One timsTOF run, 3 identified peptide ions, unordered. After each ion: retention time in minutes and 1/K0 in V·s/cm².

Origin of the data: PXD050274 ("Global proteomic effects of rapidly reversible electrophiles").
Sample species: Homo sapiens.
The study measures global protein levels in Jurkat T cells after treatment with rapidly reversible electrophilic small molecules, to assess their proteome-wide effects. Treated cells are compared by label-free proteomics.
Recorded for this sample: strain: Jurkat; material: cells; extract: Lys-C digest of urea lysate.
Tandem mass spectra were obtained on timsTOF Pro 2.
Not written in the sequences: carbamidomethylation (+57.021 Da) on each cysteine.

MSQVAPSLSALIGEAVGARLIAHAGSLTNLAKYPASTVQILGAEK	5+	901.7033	51.6	1.137
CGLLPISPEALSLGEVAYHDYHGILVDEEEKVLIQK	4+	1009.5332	50.1	1.191
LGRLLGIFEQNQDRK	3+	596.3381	31.7	0.859